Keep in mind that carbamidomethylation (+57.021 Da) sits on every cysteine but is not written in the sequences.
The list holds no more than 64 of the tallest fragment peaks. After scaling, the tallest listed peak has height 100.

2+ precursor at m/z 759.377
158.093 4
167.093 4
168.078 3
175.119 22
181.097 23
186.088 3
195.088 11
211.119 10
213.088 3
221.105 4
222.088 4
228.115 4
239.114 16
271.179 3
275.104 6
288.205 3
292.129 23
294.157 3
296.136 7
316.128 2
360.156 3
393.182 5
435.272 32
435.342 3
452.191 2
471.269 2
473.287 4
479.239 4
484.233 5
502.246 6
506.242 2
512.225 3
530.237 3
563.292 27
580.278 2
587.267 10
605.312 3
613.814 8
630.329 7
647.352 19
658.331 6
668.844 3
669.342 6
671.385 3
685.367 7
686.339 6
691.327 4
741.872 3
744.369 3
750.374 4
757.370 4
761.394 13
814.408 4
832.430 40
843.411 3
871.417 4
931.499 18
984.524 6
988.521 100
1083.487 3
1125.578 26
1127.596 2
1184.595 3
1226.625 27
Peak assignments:
y(1) +R: 175.119
y(2) +L: 288.205
y(3) +F: 435.272
y(5) +PD: 647.352
y(6) +N: 761.394
y(7) +A: 832.430
y(8) +V: 931.499
y(9) +G: 988.521
y(10) +H: 1125.578
y(10)^2: 563.292
y(11) +T: 1226.625
y(11)^2: 613.814
b(2) +YQ: 292.129
b(3) +T: 393.182
b(4) +H: 530.237
b(5) +G: 587.267
b(7) +VA: 757.370
b(8) +N: 871.417
b(10) +PD: 1083.487
y(1)-NH3: 158.093
y(2)-NH3: 271.179
y(5)-NH3: 630.329
y(6)-NH3: 744.369
y(7)-H2O: 814.408
y(11)-NH3^2: 605.312
y(12)-H2O^2: 668.844
y(12)-NH3^2: 669.342
b(2)-NH3: 275.104
b(4)-H2O: 512.225
a(8): 843.411
p-H2O^2: 750.374
internal HG-CO: 167.093
internal AN: 186.088
internal HG: 195.088
internal TH-CO: 211.119
internal PD: 213.088
internal TH-H2O: 221.105
internal TH: 239.114
internal HGV: 294.157
internal THG: 296.136
internal PDF: 360.156
Match: YQTHGVANPDFLR [99%]
Chemical formula: C68H100N20O20
Monoisotopic mass: 1516.7423 Da
Explained intensity: 82%
Observed mass: 1516.739 Da
Termini: one end was not made by the enzyme

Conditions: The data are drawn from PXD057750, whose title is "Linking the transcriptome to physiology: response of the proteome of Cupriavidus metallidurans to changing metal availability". The sample was taken from Cupriavidus metallidurans CH34. Recorded for this sample: medium: Tris-buffered mineral salt medium with sodium gluconate. Cleaved with trypsin. Which instrument and fragmentation? Orbitrap Exploris 480 and HCD.